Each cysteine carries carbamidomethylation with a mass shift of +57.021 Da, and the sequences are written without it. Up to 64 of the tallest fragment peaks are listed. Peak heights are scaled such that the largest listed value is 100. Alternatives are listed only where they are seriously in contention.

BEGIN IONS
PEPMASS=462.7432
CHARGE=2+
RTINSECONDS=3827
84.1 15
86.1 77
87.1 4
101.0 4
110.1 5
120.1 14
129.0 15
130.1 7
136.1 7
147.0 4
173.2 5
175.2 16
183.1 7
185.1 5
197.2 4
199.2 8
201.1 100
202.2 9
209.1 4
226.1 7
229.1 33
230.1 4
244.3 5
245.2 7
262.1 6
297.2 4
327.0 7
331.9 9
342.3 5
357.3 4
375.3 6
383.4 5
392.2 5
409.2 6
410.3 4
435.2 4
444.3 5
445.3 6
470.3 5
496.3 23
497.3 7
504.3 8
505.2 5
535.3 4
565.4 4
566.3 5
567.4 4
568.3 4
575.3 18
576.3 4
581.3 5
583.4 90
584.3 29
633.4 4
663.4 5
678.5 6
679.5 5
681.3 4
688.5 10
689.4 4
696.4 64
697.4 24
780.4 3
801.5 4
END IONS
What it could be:
- DLLSSFSR, probability 99%
Theoretical neutral mass: 923.4712 Da
Precursor mass error: +0.6 ppm
Share of listed intensity explained: 66%
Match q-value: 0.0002
Protein's organism: Toxoplasma gondii
Precursor neutral mass: 923.472 Da
Annotation:
86.1: imm. L/I
120.1: imm. F
175.2: y1
201.1: a2
229.1: b2
245.2: y2-NH3
262.1: y2
342.3: b3
392.2: y3-NH3
409.2: y3
496.3: y4
497.3: y4 isotope
566.3: y5-NH3
583.4: y5
584.3: y5 isotope
663.4: b6
696.4: y6
697.4: y6 isotope

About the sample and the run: Biological source: Toxoplasma gondii. Isolated conoid preparation run on 12% Bis-Tris SDS-PAGE, lanes cut into three sections and pooled, in-gel trypsin digestion; 2 h gradient on C18 CSH nanocolumn, Orbitrap Eclipse OT-IT-HCD. The sample was digested using trypsin. For these measurements the instrument was Orbitrap Eclipse. Expect fragment mass errors of up to 0.5 m/z.